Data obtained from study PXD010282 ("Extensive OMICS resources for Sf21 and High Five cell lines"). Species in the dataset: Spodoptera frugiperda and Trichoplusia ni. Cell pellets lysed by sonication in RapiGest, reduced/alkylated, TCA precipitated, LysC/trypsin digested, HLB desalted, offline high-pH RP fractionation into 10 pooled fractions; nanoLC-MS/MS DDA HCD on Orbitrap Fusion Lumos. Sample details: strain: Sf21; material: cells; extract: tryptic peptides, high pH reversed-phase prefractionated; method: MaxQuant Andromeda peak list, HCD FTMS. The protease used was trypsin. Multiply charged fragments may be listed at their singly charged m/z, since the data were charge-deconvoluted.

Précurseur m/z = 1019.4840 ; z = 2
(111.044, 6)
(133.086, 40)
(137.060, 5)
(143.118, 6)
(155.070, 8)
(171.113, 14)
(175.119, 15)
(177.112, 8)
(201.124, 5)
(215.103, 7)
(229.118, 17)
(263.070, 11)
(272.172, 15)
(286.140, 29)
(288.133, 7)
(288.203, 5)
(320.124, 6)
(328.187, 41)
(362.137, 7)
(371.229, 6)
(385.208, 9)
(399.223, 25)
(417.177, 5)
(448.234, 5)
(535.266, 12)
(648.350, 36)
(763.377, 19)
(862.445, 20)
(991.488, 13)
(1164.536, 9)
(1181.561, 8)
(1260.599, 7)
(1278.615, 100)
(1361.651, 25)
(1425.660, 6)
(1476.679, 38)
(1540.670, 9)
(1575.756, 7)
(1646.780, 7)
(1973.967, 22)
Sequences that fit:
1) LDVAVDM(+15.99)PW(+3.99)EVDLSC(+57.02)LR (0.90)
PTMs: oxidation on M7, oxidation to kynurenine on W9 and carbamidomethylation on C15 | Calculated mass: 2036.9547 Da | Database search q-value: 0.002 | Measured neutral mass: 2036.953 Da | Order not fixed by the main ion series: L1-D2
Interpreted peaks:
(111.044, 6) ?
(133.086, 40) ?
(137.060, 5) ?
(143.118, 6) int VA-CO
(155.070, 8) ?
(171.113, 14) int VA
(175.119, 15) y1+
(177.112, 8) ?
(201.124, 5) a2+
(215.103, 7) int DV
(229.118, 17) b2+
(263.070, 11) int DM(+15.99)
(272.172, 15) ?
(286.140, 29) int DVA
(288.133, 7) int PW(+3.99)
(288.203, 5) y2+
(320.124, 6) int W(+3.99)E
(328.187, 41) b3+
(362.137, 7) int VDM(+15.99)
(371.229, 6) a4+
(385.208, 9) int DVAV
(399.223, 25) b4+
(417.177, 5) int PW(+3.99)E
(448.234, 5) y3+
(535.266, 12) y4+
(648.350, 36) y5+
(763.377, 19) y6+
(862.445, 20) y7+
(991.488, 13) y8+
(1164.536, 9) y9-NH3+
(1181.561, 8) y9+
(1260.599, 7) y10-H2O+
(1278.615, 100) y10+
(1361.651, 25) y11-CH4SO+
(1425.660, 6) y11+
(1476.679, 38) y12-CH4SO+
(1540.670, 9) y12+
(1575.756, 7) y13-CH4SO+
(1646.780, 7) y14-CH4SO+
(1973.967, 22) ?